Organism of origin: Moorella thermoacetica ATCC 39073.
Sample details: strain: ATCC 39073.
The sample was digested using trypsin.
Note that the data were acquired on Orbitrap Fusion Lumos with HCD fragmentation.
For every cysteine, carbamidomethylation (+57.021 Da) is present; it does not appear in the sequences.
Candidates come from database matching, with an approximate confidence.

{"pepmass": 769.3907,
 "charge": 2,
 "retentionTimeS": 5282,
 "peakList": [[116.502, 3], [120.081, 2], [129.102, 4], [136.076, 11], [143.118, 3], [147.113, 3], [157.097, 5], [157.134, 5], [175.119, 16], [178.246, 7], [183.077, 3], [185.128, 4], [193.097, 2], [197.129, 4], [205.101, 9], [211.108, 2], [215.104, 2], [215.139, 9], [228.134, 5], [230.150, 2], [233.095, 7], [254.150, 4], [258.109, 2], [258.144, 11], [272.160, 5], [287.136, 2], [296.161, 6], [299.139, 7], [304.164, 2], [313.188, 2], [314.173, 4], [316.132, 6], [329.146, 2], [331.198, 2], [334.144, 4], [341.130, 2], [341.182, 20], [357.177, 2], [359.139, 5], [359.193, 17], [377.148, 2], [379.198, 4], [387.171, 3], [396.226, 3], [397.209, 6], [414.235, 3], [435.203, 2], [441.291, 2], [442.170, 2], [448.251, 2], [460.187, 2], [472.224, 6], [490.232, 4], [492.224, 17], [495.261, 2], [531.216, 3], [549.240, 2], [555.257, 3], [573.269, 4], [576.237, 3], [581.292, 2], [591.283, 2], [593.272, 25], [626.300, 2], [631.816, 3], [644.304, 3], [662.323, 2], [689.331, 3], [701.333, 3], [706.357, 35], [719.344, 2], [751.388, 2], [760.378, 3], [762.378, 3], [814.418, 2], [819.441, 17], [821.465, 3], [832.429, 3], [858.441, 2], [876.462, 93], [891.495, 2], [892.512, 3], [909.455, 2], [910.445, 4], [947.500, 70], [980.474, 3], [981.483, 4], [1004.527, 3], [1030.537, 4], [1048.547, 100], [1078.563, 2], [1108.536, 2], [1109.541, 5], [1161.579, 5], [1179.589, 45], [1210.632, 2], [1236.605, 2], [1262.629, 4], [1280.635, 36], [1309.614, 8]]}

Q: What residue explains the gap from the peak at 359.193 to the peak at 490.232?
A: The peaks are 131.039 apart, matching methionine (M) with residue mass 131.040.

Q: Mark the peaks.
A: 175.119 (y1), 197.129 (internal-IT-18), 205.101 (internal-TM-28), 215.139 (internal-IT), 230.150 (a3), 233.095 (internal-TM), 254.150 (internal-GIT-18), 258.144 (b3), 272.160 (internal-GIT), 287.136 (y2-17), 304.164 (y2), 316.132 (internal-TMT-18), 331.198 (a4), 334.144 (internal-TMT), 341.182 (b4-18), 359.193 (b4), 435.203 (y3), 472.224 (b5-18), 490.232 (b5), 492.224 (y4), 573.269 (b6-18), 581.292 (y11-18^2), 591.283 (b6), 593.272 (y5), 631.816 (y12-18^2), 644.304 (b7-18), 662.323 (b7), 689.331 (y6-17), 701.333 (b8-18), 706.357 (y6), 719.344 (b8), 760.378 (parent-18^2), 814.418 (b9-18), 819.441 (y7), 832.429 (b9), 876.462 (y8), 947.500 (y9), 1030.537 (y10-18), 1048.547 (y10), 1161.579 (y11-18), 1179.589 (y11), 1262.629 (y12-18), 1280.635 (y12)

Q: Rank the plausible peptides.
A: {"SGITMTAGLLTGMER": "99%"}